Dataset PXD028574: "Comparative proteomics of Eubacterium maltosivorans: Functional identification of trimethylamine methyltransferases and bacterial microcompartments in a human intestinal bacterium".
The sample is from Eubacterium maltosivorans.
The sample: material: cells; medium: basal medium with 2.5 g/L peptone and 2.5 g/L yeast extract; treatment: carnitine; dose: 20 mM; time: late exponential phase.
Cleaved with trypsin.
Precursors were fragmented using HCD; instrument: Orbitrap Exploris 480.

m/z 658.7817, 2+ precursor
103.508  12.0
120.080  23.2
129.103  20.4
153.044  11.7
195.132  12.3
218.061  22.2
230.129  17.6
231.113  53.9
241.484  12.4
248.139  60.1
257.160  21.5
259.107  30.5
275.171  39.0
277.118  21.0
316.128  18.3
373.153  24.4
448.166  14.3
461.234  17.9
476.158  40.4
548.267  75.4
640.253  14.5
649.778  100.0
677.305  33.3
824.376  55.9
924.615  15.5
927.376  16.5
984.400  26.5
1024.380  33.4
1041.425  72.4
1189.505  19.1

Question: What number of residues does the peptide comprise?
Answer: Residue count: 12.

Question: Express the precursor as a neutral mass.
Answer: Mass (neutral) 1315.549 Da, computed as (m/z − 1.00728) × 2.

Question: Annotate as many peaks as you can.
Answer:
275.171  y2
461.234  y4
548.267  y5
677.305  y6
824.376  y7
984.400  y9
1041.425  y10
640.253  b6
927.376  b9
129.103  y1-H2O
257.160  y2-H2O
259.107  b2-NH3
316.128  b3-NH3
373.153  b4-NH3
476.158  b5-NH3
1024.380  b10-H2O
248.139  a2
649.778  precursor-H2O^2
218.061  int(GGC)
277.118  int(FE)
120.080  immonium F

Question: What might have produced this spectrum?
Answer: QFGGCFESADQK (very high)